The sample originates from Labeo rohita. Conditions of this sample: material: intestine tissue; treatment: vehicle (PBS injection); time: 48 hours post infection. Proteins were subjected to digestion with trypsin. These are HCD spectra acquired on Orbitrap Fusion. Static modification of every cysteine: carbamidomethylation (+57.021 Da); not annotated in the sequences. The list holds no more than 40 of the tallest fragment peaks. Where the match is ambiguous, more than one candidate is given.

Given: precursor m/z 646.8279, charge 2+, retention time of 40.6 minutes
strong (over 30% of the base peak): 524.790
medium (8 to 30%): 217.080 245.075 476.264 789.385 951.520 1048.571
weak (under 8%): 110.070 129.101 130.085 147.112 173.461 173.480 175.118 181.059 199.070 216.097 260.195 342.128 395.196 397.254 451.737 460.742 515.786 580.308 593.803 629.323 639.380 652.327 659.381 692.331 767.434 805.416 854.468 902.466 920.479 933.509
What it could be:
  DEPPSQLEHLK: near certain, 99%
Chemical formula: C56H89N15O20
Calculated mass: 1291.6408 Da
Mass error: +0.3 ppm
Explained intensity: 84%
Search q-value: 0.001
Measured neutral mass: 1291.641 Da
Peak assignments: 110.070 (imm. H) | 129.101 (y1-18) | 130.085 (y1-17) | 147.112 (y1) | 216.097 (int SQ) | 217.080 (a2) | 245.075 (b2) | 260.195 (y2) | 342.128 (b3) | 397.254 (y3) | 476.264 (y8^2+) | 515.786 (y9-18^2+) | 524.790 (y9^2+) | 580.308 (y10-18^2+) | 639.380 (y5) | 652.327 (int PPSQLE) | 692.331 (int PSQLEH) | 767.434 (y6) | 854.468 (y7) | 933.509 (y8-18) | 951.520 (y8) | 1048.571 (y9)